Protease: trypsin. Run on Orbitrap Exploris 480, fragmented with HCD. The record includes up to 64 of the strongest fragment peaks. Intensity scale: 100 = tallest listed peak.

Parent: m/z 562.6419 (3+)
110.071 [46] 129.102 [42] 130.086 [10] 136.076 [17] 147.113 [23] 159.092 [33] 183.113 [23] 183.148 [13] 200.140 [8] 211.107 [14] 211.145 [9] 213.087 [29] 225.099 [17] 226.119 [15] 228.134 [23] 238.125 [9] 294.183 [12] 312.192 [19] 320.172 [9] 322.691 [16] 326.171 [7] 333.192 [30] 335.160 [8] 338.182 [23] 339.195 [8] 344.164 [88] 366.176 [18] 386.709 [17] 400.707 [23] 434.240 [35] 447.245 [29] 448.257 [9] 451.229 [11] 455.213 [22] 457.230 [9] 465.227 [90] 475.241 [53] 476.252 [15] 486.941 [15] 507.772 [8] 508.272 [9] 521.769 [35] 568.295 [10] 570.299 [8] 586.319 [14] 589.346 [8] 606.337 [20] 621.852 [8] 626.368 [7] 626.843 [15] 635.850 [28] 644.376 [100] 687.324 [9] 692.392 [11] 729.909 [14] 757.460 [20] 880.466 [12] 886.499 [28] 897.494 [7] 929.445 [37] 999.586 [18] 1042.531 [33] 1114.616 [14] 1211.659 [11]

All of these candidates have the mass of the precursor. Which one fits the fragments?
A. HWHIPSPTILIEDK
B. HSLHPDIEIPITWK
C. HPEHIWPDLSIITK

B - HSLHPDIEIPITWK. Compare the matched b and y ions: 1 for A, 24 for B and 1 for C.

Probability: 0.99
Assignments:
  110.071 imm(H)
  129.102 y1-H2O
  130.086 y1-NH3
  147.113 y1
  159.092 imm(W)
  183.148 int. IP-CO
  211.145 int. IP
  213.087 int. PD
  225.099 b2
  238.125 b4^2
  294.183 int. PIT-H2O
  312.192 int. PIT
  320.172 b3-H2O
  322.691 y5^2
  326.171 int. PDI
  333.192 y2
  335.160 b6-H2O^2
  338.182 b3
  344.164 b6^2
  400.707 b7^2
  434.240 y3
  447.245 a4
  455.213 int. PDIE
  457.230 b4-H2O
  465.227 b8^2
  475.241 b4
  521.769 b9^2
  568.295 int. PDIEI
  570.299 b10^2
  606.337 y10^2
  626.368 y5-H2O
  626.843 b11^2
  644.376 y5
  687.324 b6
  757.460 y6
  886.499 y7
  929.445 b8
  999.586 y8
  1042.531 b9
  1114.616 y9
  1211.659 y10